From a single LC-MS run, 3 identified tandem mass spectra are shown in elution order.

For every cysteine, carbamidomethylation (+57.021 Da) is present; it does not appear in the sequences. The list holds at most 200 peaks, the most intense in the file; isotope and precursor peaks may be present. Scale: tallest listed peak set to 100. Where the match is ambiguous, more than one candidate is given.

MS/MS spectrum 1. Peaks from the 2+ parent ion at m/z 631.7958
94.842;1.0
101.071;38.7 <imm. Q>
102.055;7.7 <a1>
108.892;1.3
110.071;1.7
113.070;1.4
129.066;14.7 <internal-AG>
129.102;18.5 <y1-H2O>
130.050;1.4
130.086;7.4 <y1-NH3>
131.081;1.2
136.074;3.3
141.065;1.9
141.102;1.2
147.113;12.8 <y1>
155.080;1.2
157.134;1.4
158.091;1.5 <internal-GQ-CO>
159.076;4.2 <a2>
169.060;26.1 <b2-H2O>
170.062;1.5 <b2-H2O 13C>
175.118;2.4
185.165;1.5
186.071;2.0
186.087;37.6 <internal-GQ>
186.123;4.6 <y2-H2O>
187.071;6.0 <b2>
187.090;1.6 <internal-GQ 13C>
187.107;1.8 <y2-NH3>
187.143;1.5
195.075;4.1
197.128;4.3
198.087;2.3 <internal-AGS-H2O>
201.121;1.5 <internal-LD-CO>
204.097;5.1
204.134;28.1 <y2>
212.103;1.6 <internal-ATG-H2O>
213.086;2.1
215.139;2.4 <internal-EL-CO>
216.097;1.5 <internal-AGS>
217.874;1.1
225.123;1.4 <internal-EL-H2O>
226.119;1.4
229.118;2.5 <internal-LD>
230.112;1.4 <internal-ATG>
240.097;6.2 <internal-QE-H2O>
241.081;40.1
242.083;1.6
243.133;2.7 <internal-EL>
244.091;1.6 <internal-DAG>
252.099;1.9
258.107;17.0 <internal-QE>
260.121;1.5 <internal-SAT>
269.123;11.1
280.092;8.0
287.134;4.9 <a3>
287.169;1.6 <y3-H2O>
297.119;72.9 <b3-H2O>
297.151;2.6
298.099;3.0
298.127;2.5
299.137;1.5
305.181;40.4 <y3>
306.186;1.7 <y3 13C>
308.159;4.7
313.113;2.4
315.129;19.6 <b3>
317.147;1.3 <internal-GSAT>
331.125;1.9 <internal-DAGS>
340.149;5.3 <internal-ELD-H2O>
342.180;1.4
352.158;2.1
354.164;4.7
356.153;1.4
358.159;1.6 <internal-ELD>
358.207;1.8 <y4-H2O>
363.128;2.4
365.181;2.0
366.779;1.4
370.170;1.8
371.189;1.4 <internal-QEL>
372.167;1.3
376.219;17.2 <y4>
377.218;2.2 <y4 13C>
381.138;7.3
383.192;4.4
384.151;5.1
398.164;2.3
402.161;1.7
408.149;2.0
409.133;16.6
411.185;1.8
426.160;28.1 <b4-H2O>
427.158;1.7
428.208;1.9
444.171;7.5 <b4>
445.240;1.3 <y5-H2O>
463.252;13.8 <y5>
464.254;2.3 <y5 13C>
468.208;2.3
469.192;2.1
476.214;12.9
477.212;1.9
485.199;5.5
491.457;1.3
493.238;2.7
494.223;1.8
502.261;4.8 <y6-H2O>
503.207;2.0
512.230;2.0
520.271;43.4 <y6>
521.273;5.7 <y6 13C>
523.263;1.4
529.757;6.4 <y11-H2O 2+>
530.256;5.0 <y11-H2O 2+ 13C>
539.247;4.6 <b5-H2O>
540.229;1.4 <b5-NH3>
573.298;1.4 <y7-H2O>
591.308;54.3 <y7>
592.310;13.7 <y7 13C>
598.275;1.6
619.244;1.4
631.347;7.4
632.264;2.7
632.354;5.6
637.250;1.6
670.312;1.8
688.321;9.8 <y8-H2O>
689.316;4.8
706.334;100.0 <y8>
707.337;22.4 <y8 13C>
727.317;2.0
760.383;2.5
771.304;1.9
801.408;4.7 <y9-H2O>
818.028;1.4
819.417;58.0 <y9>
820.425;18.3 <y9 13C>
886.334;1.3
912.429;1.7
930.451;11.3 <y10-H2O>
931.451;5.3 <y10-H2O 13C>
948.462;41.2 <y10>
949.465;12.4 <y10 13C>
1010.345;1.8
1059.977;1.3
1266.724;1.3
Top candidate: EGQELDAGSATGK
Confidence: 0.99

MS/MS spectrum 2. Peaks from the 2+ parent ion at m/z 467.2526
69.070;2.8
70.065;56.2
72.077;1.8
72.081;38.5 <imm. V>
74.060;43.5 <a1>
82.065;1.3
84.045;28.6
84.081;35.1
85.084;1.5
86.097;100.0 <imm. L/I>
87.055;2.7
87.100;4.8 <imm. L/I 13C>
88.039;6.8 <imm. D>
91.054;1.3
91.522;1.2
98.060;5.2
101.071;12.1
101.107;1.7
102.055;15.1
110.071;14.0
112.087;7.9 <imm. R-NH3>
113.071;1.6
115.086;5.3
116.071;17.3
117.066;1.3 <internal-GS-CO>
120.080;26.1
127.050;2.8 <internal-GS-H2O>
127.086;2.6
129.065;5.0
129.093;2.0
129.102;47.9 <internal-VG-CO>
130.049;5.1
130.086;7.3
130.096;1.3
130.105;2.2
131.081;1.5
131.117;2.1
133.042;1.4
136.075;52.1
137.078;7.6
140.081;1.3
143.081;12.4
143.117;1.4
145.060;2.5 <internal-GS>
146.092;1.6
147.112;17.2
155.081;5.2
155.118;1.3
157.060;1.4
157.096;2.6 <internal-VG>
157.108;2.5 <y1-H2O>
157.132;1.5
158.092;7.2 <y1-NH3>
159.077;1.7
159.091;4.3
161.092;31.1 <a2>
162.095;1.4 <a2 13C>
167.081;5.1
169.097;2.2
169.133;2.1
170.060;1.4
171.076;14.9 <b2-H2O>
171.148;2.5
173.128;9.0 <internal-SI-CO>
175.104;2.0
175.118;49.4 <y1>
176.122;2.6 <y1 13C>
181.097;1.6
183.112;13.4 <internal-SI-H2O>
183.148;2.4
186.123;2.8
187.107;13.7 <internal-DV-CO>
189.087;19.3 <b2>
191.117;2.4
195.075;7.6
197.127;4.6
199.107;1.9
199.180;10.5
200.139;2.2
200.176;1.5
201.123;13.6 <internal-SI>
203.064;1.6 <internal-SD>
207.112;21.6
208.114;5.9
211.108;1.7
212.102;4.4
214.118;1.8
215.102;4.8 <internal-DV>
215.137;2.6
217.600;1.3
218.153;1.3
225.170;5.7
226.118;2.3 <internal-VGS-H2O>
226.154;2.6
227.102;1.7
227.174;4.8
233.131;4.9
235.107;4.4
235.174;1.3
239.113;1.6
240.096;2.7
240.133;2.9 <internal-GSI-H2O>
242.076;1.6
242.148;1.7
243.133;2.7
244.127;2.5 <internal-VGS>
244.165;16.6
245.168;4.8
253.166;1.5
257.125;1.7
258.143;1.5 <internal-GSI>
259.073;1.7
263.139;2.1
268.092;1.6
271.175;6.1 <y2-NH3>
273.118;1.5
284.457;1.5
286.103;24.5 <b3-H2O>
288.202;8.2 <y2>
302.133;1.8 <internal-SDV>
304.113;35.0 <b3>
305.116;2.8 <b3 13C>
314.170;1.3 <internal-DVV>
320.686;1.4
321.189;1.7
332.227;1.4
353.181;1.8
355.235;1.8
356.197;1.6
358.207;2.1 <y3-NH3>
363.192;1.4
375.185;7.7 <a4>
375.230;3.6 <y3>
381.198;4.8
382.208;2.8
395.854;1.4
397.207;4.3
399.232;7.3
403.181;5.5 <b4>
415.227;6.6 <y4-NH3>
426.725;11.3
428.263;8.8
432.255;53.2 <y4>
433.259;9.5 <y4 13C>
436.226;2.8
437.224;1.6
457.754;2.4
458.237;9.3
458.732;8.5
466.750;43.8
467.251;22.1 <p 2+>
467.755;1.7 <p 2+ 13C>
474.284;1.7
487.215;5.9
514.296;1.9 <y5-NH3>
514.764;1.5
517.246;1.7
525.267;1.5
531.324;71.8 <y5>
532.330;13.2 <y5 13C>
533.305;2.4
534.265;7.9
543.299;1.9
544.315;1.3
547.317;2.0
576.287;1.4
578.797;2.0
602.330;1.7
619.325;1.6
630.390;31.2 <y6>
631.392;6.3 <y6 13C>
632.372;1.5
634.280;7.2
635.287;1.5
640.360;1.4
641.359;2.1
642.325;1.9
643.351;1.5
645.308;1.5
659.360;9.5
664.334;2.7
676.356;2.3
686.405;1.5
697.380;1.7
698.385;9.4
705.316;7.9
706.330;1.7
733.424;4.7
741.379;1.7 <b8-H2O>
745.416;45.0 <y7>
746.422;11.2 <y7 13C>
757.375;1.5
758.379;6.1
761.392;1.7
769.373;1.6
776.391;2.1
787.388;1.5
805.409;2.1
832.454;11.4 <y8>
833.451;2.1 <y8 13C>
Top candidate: TSDVVGSIR
Confidence: 0.99

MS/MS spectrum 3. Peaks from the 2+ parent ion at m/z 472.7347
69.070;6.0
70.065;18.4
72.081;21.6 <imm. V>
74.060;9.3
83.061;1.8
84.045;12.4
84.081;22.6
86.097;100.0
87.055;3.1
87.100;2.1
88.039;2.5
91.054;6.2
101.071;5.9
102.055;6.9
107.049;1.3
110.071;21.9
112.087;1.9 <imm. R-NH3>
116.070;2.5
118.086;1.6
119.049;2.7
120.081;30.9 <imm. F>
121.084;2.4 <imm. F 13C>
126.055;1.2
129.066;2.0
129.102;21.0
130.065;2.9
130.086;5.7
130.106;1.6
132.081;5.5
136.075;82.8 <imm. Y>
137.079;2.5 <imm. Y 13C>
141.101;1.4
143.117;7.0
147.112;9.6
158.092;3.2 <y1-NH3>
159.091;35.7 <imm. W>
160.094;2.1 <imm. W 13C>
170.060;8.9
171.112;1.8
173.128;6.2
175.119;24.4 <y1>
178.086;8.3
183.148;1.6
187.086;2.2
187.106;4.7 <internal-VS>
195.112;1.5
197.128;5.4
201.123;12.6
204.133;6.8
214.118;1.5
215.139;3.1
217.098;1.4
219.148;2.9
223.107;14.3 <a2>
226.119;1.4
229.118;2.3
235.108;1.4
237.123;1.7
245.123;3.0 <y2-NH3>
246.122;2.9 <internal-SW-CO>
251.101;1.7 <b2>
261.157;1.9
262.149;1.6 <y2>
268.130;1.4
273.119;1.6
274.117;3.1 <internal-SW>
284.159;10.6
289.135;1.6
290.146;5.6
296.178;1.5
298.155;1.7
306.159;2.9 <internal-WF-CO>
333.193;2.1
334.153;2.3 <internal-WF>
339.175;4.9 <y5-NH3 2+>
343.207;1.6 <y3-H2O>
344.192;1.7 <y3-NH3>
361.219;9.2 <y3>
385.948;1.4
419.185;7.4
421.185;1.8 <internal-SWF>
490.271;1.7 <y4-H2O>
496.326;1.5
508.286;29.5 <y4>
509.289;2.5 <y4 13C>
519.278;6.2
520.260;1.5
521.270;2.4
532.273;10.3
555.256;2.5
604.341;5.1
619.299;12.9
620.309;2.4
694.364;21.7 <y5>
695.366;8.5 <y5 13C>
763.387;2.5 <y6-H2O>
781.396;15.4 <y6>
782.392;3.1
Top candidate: YSWFVSR
Confidence: 0.99

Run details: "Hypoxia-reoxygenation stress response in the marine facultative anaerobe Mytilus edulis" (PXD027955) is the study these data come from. The biological source of the sample is Mytilus edulis. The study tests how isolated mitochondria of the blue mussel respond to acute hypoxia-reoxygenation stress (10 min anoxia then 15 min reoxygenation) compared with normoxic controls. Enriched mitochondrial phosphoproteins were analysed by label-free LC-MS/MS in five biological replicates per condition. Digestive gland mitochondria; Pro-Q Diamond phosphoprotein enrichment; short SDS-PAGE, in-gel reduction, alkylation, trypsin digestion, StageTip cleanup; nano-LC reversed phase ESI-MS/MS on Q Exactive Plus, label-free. Conditions of this sample: material: digestive gland mitochondria; extract: phosphoprotein enrichment; treatment: normoxic control. Digested with trypsin.